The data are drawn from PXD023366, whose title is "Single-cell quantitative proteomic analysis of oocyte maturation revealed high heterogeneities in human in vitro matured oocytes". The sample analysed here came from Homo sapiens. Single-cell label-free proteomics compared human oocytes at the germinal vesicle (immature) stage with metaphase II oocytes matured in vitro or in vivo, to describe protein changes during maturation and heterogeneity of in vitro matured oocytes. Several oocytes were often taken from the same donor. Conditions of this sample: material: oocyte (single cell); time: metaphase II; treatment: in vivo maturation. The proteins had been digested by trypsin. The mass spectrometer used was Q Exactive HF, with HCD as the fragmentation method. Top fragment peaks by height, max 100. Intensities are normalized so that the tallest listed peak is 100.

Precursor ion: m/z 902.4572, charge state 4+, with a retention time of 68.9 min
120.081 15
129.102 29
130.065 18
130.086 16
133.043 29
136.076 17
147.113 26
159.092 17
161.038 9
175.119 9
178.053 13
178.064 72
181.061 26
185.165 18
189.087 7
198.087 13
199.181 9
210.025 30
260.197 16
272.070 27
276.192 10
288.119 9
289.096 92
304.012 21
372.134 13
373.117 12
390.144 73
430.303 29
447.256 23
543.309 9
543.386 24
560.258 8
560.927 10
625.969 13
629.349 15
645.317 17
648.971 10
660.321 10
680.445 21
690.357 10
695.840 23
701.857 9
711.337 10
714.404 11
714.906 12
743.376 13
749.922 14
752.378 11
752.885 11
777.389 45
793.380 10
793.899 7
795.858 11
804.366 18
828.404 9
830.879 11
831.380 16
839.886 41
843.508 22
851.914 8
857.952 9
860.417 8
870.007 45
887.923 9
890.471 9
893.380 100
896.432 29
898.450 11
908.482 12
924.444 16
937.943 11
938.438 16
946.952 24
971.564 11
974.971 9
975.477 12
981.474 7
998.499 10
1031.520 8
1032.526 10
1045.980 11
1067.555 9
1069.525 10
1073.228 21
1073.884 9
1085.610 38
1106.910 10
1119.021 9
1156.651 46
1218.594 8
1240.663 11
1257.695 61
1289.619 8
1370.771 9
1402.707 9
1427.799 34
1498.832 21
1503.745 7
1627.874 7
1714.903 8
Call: C[Carbamidomethyl]QTPTDLHAHFLADALTSEAGLTANQYHLGLLK
Estimated probability: 99%
Chemical formula: C159H248N44O50S
Share of listed intensity explained: 56%
Bond coverage: 21 of 32
From protein: NACHT, LRR and PYD domains-containing protein 11 (NLRP11, P59045)
Location: 363-395
Organism: Homo sapiens
Residues whose order the peaks leave open: C1-Q2, P4-L12, A13-D14, G30-L31
What each peak is: 289.096: b2 | 390.144: b3 | 1257.695: y11 | 1156.651: y10 | 839.886: b15^2+ | 1085.610: y9 | 1427.799: y13 | 133.043: a1 | 129.102: y1-H2O | 430.303: y4 | 896.432: b16^2+ | 272.070: b2-NH3 | 147.113: y1 | 946.952: b17^2+ | 543.386: y5 | 843.508: y7 | 1498.832: y14 | 1073.228: y30^3+ | 680.445: y6 | 804.366: b14^2+ | 136.076: Imm-Y | 938.438: b17-NH3^2+ | 130.086: y1-NH3 | 831.380: b15-NH3^2+ | 260.197: y2 | 629.349: y11^2+ | 120.081: Imm-F | 749.922: y14^2+ | 372.134: b3-H2O | 908.482: y17^2+ | 373.117: b3-NH3 | 714.906: y13^2+ M+1 | 714.404: y13^2+ | 795.858: b14-NH3^2+ | 830.879: b15-H2O^2+ | 1045.980: b19-H2O^2+ | 971.564: y8 | 1240.663: y11-NH3 | 937.943: b17-H2O^2+ | 1106.910: y31^3+ | 711.337: b12^2+ | 288.119: int(SEA) | 1370.771: y12 | 1119.021: b21^2+ | 857.952: y16^2+ | 543.309: y9^2+ | 560.258: b15^3+ | 1714.903: y16 | 189.087: int(TS) | 1627.874: y15